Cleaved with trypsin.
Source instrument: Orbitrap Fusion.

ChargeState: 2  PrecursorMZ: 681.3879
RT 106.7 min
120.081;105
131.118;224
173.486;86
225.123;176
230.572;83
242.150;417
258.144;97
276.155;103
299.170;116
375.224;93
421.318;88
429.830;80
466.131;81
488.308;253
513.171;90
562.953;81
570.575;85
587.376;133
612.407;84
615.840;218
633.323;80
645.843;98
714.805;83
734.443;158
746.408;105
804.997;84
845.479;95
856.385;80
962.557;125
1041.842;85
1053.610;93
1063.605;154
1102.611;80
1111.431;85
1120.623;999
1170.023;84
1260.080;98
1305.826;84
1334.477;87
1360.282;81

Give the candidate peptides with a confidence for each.
IQGTDLFVLVEK (firm)

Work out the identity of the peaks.
1120.623: y10
242.150: b2
488.308: y4
615.840: y11-18^2
225.123: b2-17
734.443: y6
1063.605: y9
587.376: y5
962.557: y8
299.170: b3
120.081: immonium F
276.155: y2
258.144: y2-18
375.224: y3
1102.611: y10-18

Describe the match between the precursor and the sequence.
The calculated m/z equals 681.3874; accordingly, the error equals +0.8 ppm.

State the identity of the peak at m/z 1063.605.
Ion: y9. m/z: 1063.605. Corresponds to the last 9 residues (TDLFVLVEK), charge 1+.

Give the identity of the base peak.
mz=1120.623; ion=y10; description=the last 10 residues (GTDLFVLVEK), charge 1+

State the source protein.
adenine phosphoribosyltransferase (CHLRE_17g704850v5, A8IPS8), residues 167 to 178.